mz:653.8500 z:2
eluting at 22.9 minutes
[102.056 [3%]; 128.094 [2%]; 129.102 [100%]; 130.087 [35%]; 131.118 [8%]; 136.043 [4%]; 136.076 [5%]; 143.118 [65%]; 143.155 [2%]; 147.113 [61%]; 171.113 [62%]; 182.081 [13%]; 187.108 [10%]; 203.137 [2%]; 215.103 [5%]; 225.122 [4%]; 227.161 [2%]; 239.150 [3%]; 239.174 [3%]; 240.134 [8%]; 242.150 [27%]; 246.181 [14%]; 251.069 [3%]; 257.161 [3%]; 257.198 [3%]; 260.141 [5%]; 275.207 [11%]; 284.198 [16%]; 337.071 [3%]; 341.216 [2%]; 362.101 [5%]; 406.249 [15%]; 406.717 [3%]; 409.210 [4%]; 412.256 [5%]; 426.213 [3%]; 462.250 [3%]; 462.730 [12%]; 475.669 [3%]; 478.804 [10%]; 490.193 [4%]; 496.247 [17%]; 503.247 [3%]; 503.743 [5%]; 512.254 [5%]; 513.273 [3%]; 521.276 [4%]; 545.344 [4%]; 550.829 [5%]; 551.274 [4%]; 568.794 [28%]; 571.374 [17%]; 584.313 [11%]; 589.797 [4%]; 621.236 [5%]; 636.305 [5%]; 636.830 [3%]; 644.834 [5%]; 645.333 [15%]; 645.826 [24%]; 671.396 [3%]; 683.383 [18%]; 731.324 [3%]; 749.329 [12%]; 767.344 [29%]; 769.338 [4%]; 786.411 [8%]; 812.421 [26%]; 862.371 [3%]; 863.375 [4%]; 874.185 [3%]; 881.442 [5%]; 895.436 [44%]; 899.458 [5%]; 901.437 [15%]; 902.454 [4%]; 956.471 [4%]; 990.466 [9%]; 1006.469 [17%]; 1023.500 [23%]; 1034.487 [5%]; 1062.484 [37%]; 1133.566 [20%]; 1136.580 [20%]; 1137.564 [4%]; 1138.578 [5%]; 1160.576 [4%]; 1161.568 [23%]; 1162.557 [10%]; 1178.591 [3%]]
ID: AVLQKMDDMKK
Conf.: 99%
Modified residues: none
Monoisotopic mass: 1305.6785 Da
Share of listed intensity explained: 61%
Source protein: ATPase family AAA domain-containing protein 2 (ATAD2, Q6PL18)
Protein positions: 183-193
Taxon: Homo sapiens
Observed mass: 1305.685 Da
Residues the ladder does not order: A1-V2
Assignments: y1 (147.113), y2 (275.207), y3 (406.249), y4 (521.276), y5 (636.305), y6 (767.344), y7 (895.436), y8 (1023.500), y8++ (512.254), y9 (1136.580), y9++ (568.794), b2 (171.113), b3 (284.198), b4 (412.256), b6 (671.396), b7 (786.411), b8 (901.437), b10 (1160.576), y1-H2O (129.102), y1-NH3 (130.087), y2-H2O (257.198), y6-H2O (749.329), y8-NH3 (1006.469), y8-H2O++ (503.247), y8-NH3++ (503.743), a2 (143.118), precursor-H2O++ (644.834), precursor-NH3++ (645.333), int. LQ (242.150), int. QK (257.161), int. KM (260.141), int. VLQ (341.216), int. MDD (362.101), int. KMDD (490.193)

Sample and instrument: Sample: Homo sapiens. Precursor fragmentation: HCD.